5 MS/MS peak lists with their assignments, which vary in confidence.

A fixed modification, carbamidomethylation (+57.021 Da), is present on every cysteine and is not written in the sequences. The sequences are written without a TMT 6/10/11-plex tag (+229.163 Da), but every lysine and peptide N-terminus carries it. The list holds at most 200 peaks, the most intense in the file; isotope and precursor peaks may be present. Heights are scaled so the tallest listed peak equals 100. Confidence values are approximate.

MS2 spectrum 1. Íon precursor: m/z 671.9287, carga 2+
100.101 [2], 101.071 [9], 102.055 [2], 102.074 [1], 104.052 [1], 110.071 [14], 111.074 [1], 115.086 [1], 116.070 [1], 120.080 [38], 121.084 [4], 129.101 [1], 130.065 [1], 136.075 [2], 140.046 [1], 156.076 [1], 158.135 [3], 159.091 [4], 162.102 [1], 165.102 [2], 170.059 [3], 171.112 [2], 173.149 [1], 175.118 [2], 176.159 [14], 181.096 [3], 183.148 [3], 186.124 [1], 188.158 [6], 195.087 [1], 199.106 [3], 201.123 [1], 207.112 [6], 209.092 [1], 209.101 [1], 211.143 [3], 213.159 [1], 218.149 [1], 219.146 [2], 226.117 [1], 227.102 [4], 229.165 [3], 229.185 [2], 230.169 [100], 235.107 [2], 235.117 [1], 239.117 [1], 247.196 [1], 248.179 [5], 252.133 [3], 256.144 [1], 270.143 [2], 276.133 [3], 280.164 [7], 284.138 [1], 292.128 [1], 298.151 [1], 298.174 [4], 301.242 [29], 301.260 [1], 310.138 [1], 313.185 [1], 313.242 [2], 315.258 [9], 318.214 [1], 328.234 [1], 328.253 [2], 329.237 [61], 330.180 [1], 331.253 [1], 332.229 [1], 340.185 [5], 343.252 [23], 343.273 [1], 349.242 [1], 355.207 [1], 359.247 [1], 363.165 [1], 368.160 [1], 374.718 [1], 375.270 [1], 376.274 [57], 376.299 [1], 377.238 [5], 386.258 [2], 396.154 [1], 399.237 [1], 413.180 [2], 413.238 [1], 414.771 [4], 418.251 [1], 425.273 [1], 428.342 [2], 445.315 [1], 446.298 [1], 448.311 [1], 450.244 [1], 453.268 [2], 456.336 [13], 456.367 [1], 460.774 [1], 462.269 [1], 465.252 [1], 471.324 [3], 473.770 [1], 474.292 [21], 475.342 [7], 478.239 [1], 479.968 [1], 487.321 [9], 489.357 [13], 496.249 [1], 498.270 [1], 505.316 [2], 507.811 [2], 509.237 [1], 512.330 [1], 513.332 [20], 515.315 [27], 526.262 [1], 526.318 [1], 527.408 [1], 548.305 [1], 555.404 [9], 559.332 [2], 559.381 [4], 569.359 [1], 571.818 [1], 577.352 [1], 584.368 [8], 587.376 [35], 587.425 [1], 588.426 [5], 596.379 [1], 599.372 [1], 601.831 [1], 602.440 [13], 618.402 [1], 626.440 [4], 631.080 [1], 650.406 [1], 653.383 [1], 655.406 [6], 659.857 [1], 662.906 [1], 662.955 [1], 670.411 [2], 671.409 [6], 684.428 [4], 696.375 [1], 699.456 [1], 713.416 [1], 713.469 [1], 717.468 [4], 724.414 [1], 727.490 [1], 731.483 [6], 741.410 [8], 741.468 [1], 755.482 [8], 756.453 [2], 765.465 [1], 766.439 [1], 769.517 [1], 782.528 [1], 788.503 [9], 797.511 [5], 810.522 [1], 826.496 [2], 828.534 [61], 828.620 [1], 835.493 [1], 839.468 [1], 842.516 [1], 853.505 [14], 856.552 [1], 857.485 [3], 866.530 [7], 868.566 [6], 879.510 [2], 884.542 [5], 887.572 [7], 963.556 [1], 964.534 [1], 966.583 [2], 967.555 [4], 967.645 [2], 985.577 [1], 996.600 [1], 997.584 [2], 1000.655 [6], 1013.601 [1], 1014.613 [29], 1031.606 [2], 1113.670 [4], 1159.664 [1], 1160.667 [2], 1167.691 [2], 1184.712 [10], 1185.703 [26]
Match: VWPELLK, highly likely, 90%
Calculated monoisotopic mass: 1341.8426 Da
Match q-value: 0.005
Protein: Uncharacterized protein (NEMVEDRAFT_v1g208073, A7S7Q0)
Assigned peaks:
102.055  imm. E
159.091  imm. W
230.169  intact tag
301.242  a1
329.237  b1
340.185  int. PEL
359.247  y1-NH3
376.274  y1
413.180  int. WPE
414.771  y5^2
453.268  int. PELL
487.321  a2
489.357  y2
507.811  y6^2
515.315  b2
526.262  int. WPEL
584.368  a3
602.440  y3
713.416  a4
713.469  y4-H2O
731.483  y4
741.410  b4
810.522  y5-H2O
828.534  y5
996.600  y6-H2O
997.584  y6-NH3
1014.613  y6

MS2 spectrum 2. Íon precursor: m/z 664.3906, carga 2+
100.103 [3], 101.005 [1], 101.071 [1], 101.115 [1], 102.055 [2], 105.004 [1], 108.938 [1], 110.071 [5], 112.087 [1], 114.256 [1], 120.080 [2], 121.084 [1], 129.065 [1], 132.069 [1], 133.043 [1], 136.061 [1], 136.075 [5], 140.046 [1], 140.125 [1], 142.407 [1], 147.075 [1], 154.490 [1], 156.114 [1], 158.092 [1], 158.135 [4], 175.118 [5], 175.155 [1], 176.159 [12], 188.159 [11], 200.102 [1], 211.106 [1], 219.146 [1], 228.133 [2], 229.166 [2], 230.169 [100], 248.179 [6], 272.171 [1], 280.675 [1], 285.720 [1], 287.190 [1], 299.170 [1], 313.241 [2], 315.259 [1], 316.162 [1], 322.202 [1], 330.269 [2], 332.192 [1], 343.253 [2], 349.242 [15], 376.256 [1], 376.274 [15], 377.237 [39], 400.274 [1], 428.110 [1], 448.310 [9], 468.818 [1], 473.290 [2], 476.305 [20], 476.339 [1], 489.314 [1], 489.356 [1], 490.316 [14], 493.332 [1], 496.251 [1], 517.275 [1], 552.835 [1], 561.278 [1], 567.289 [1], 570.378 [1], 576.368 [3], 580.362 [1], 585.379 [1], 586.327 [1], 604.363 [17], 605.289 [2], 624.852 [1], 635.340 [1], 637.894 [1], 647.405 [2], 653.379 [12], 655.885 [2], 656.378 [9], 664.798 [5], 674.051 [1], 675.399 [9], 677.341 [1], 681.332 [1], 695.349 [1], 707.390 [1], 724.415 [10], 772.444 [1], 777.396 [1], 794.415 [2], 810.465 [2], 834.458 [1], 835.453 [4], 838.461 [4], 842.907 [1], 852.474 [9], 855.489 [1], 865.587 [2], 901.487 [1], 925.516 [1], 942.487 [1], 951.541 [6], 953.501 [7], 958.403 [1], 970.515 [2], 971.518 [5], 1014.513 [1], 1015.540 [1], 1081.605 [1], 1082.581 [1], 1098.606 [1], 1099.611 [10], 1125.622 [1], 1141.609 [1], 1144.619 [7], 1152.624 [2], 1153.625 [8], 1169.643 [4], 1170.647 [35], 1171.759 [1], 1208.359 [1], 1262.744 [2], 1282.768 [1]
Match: FVQAYNK, highly likely, 95%
Calculated monoisotopic mass: 1326.7702 Da
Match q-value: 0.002
Protein: Citrate synthase (NEMVEDRAFT_v1g82156, A7RI62)
Assigned peaks:
101.071  imm. Q
120.080  imm. F
121.084  imm. F 13C
136.075  imm. Y
200.102  int. QA
228.133  int. VQ
230.169  intact tag
299.170  int. VQA
349.242  a1
376.274  y1
377.237  b1
448.310  a2
473.290  y2-NH3
476.305  b2
490.316  y2
576.368  a3
604.363  b3
647.405  a4
653.379  y3
675.399  b4
707.390  y4-NH3
724.415  y4
810.465  a5
835.453  y5-NH3
838.461  b5
852.474  y5
951.541  y6

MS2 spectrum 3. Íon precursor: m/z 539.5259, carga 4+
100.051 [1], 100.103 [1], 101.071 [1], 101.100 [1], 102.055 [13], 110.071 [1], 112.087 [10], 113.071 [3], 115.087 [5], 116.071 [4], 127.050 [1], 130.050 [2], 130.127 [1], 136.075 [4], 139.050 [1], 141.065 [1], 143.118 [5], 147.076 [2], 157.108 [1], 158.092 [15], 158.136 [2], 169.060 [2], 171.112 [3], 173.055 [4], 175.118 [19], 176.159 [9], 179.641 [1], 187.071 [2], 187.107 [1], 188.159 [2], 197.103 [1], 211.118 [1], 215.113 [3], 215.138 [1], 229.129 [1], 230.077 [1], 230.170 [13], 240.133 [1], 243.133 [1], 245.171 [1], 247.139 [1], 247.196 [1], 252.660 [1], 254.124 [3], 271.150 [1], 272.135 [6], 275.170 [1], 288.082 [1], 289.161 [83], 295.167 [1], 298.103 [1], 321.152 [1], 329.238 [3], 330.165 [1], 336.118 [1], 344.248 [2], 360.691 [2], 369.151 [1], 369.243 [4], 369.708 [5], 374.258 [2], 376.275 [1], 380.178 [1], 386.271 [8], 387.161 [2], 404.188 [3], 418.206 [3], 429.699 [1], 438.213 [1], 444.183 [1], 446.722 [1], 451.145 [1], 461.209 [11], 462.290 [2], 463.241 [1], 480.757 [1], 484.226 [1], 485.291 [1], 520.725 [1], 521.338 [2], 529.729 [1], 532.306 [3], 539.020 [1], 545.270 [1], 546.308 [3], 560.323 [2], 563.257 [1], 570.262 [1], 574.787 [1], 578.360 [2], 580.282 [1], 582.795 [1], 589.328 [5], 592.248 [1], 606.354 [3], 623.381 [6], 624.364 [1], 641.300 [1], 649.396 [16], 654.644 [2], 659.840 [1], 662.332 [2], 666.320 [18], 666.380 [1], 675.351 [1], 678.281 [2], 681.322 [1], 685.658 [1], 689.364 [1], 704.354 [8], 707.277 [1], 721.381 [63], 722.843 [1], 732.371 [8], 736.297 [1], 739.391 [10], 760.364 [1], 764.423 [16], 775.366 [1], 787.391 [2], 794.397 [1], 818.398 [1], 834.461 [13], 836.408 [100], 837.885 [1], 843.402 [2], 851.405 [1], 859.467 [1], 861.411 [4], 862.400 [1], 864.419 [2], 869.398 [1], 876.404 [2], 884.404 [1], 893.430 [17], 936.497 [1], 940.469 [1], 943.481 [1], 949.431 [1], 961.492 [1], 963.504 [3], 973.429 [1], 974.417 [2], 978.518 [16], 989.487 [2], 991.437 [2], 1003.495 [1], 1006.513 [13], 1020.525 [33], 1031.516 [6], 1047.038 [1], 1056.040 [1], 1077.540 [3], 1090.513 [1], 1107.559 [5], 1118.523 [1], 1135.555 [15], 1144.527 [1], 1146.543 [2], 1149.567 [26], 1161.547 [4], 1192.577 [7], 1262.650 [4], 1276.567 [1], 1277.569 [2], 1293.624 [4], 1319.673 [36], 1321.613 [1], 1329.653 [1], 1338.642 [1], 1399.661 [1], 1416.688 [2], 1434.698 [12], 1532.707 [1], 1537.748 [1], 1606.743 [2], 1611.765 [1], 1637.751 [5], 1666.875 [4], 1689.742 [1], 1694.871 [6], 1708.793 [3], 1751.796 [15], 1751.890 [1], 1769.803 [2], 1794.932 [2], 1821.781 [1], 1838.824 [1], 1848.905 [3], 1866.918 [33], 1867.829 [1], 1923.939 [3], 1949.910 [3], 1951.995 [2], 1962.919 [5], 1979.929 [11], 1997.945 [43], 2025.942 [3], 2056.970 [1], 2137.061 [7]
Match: none found

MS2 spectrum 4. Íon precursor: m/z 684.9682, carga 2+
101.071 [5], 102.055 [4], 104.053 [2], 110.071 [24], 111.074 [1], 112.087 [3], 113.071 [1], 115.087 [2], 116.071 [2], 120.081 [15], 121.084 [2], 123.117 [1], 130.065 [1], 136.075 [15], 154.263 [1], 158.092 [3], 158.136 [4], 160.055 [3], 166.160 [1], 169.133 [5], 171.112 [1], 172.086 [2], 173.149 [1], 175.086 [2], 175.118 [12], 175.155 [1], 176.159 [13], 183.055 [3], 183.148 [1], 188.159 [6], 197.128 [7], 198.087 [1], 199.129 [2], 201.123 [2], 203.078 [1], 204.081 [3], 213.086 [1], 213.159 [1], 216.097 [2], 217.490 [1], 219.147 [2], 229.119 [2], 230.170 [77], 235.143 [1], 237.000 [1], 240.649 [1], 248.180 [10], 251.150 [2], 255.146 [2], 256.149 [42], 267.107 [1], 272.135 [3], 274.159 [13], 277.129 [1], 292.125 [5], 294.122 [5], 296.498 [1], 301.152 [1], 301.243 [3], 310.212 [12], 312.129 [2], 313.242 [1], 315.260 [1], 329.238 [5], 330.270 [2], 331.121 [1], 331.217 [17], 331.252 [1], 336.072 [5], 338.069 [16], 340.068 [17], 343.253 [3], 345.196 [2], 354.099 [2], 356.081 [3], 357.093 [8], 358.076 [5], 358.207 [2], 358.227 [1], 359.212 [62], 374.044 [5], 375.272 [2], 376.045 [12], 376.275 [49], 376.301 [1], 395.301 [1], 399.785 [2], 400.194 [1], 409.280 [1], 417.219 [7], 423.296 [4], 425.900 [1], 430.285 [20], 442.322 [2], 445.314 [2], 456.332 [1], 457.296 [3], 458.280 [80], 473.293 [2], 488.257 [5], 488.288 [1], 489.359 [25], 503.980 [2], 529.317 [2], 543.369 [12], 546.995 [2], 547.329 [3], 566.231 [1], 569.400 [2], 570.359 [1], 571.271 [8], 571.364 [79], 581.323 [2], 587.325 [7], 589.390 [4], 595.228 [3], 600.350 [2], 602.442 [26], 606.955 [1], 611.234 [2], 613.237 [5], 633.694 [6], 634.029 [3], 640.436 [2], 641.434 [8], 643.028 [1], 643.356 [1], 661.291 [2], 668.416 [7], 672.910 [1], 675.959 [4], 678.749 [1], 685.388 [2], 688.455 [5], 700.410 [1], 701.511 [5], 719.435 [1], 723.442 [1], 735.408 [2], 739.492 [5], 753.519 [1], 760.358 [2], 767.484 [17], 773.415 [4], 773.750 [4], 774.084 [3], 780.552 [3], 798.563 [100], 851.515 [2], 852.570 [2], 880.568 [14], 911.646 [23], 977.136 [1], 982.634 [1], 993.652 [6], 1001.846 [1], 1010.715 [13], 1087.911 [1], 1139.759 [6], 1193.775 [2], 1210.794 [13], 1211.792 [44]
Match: EVLPVLLK, highly likely, 95%
Calculated monoisotopic mass: 1367.9158 Da
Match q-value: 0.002
Protein: Uncharacterized protein (NEMVEDRAFT_v1g222726, A7T5T9)
Assigned peaks:
102.055  imm. E
169.133  int. PV-CO
197.128  int. PV
213.159  int. VL
230.170  intact tag
310.212  int. VLP
331.217  a1
359.212  b1
376.275  y1
399.785  y5^2
409.280  int. VLPV
423.296  int. LPVL
430.285  a2
458.280  b2
489.359  y2
543.369  a3
571.364  b3
602.442  y3
668.416  b4
675.959  precursor-H2O^2
701.511  y4
739.492  a5
767.484  b5
798.563  y5
852.570  a6
880.568  b6
911.646  y6
993.652  b7
1010.715  y7

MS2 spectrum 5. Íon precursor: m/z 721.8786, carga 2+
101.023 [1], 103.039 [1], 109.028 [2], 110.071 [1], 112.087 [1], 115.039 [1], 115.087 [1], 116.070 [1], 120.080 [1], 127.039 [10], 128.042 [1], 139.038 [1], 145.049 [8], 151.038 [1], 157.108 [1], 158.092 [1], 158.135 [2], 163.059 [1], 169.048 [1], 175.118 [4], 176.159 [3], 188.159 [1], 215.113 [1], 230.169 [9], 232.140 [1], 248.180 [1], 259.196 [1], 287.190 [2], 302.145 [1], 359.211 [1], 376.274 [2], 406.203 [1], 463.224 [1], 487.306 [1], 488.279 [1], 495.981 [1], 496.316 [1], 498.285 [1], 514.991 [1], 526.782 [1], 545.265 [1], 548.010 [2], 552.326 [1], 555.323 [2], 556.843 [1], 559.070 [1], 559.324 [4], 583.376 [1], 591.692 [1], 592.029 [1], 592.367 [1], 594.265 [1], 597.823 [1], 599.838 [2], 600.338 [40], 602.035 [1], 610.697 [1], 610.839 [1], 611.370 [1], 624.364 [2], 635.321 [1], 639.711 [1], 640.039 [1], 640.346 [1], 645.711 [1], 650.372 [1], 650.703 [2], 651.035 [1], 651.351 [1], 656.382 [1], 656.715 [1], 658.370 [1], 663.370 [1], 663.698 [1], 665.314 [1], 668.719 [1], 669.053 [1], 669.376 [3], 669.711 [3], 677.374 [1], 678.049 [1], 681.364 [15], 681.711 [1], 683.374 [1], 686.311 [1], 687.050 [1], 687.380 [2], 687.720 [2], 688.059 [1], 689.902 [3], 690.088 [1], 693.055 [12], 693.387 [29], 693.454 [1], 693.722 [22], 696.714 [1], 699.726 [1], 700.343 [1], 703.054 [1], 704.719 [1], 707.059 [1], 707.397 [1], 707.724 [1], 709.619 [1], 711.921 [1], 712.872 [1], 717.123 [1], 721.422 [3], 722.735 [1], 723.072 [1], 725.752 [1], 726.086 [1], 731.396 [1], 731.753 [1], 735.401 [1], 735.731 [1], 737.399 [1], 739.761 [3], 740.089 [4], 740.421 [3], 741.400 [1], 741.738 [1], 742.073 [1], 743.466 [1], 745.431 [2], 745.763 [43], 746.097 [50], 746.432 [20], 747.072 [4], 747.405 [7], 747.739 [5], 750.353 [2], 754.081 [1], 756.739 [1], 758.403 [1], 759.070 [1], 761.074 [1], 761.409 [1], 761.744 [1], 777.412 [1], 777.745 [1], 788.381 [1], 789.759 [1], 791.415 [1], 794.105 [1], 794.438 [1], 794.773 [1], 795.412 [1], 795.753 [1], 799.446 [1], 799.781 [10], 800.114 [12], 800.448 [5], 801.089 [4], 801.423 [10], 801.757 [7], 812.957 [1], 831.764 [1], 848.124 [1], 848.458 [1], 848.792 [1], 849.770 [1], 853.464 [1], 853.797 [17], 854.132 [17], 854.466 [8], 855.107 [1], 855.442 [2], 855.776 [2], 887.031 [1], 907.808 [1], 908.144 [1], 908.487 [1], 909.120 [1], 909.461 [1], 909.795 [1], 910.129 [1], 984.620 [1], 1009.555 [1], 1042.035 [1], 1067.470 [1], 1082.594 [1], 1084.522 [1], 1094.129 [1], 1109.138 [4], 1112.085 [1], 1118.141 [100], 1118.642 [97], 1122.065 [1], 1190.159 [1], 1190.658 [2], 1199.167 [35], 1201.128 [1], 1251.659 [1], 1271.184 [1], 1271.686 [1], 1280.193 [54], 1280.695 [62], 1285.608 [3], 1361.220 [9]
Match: no peptide assigned

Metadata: The sample comes from Nematostella vectensis. Protease: trypsin. The data come from Q Exactive.